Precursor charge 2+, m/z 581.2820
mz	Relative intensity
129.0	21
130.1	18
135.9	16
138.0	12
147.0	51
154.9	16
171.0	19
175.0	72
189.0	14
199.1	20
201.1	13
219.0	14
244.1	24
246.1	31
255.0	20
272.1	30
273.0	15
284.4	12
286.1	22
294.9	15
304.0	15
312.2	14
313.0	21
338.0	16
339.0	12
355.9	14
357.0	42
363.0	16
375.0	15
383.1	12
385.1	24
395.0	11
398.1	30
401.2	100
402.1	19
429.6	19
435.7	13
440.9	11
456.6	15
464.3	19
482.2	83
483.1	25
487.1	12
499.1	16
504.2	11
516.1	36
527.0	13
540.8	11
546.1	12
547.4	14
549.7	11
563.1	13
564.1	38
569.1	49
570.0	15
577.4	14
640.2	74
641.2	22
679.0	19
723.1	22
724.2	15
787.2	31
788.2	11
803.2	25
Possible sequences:
  ESSAM(ox)ASPLPR	confident, 99%
Modified residues: oxidation on M5 | Molecular formula: C47H80N14O18S | Monoisotopic mass: 1160.5496 Da | Share of listed intensity explained: 37% | Backbone bonds with an ion: 8 of 10 | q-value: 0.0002 | Source protein: 182 kDa tankyrase-1-binding protein (TNKS1BP1, Q9C0C2) | Measured neutral mass: 1160.549 Da | Residues the ladder does not order: E1-S3
Peak annotations: {"175.0": "y1", "255.0": "y2-NH3", "272.1": "y2", "304.0": "b3", "357.0": "b4-H2O", "375.0": "b4", "385.1": "y3", "429.6": "y8++", "482.2": "y4", "483.1": "y4 isotope", "569.1": "y5", "570.0": "y5 isotope", "640.2": "y6", "641.2": "y6 isotope", "787.2": "y7", "788.2": "y7 isotope"}

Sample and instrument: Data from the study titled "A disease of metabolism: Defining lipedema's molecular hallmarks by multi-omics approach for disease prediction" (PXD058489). The sample was sourced from Homo sapiens. The sample: run type: fraction series; material: subcutaneous adipose tissue; fraction: gel slice 1. Digestion protease: trypsin. Spectrometer: Orbitrap Fusion Lumos. Expect fragment mass errors of up to 0.5 m/z.